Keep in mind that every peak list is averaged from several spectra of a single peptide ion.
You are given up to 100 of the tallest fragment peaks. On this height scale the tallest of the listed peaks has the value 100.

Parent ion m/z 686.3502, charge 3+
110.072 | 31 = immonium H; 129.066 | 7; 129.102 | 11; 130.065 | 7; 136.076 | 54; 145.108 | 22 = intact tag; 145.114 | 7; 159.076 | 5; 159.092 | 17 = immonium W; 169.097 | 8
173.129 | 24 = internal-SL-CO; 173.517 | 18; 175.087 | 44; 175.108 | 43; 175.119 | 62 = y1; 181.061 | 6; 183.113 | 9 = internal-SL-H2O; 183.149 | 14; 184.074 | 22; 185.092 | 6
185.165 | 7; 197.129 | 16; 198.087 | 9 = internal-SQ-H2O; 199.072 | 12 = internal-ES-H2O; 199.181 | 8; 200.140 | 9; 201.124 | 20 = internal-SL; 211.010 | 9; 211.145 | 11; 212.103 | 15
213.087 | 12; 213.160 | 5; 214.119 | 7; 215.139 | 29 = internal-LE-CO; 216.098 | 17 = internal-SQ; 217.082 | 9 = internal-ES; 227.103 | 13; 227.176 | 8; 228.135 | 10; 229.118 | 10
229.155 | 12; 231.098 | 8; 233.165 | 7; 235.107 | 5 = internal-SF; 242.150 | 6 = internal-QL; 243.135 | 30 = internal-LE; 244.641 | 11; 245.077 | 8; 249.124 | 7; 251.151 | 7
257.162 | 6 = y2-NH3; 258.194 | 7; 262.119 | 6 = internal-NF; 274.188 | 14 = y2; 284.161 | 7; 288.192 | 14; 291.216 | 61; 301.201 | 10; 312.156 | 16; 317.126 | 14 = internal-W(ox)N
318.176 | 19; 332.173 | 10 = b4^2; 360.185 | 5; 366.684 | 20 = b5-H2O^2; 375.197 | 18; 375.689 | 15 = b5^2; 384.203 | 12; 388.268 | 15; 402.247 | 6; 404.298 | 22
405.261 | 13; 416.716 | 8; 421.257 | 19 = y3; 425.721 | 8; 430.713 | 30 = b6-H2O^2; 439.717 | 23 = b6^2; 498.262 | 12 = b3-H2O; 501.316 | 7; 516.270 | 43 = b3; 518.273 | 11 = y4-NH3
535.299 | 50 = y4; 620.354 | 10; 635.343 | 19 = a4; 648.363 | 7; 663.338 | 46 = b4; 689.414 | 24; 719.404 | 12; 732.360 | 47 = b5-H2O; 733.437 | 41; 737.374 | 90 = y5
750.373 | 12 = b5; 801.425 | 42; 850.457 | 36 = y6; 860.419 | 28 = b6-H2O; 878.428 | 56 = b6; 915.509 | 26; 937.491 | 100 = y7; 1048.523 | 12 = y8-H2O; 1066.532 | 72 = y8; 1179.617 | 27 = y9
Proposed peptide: (itraq4)-HSFFSQLESLW(ox)NFVR [secure]
Elemental formula: C94[13C]3H137N24[15N]O25
Calculated monoisotopic mass: 2056.0288 Da
Protein: Inositol-3-phosphate synthase 1 (INO1, Q8I3Y8)
Protein positions: 573-587
Species: Plasmodium falciparum
Order not fixed by the main ion series: H1-F3

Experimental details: The biological material was derived from Plasmodium falciparum. Tandem mass spectra were obtained by HCD.